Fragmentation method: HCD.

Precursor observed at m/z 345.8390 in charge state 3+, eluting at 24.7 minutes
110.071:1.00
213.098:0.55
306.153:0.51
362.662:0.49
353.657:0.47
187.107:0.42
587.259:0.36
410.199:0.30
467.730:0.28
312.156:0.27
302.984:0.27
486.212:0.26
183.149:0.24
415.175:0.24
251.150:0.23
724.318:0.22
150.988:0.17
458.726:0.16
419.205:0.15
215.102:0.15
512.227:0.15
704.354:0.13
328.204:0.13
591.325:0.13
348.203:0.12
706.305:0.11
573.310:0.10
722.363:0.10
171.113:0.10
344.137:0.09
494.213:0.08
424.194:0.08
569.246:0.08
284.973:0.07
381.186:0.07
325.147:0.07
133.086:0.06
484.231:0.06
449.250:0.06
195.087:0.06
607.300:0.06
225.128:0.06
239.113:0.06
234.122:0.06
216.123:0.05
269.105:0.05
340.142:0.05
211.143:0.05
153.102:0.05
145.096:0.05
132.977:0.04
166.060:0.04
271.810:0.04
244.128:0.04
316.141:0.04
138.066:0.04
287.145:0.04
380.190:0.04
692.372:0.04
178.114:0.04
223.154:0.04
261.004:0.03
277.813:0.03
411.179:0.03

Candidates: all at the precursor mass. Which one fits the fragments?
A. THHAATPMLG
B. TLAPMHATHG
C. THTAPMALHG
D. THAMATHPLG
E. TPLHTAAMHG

E

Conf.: confident
Explained peaks: imm H (110.071), a2 (171.113), internal-PL-CO (183.149), y2-H2O (195.087), internal-PL (211.143), y2 (213.098), b4-H2O++ (216.123), internal-LH-CO (223.154), b4++ (225.128), internal-HT (239.113), internal-TAA (244.128), internal-LH (251.150), internal-MH (269.105), y9+++ (312.156), internal-AMH (340.142), y3 (344.137), internal-PLH (348.203), y7-H2O++ (353.657), y7++ (362.662), internal-HTAA (381.186), y8-H2O++ (410.199), internal-AAMH (411.179), y4 (415.175), y8++ (419.205), b4 (449.250), y9-H2O++ (458.726), y9++ (467.730), y5 (486.212), y6-H2O (569.246), y6 (587.259), internal-PLHTAA (591.325), b7 (692.372), y7-H2O (706.305), y7 (724.318)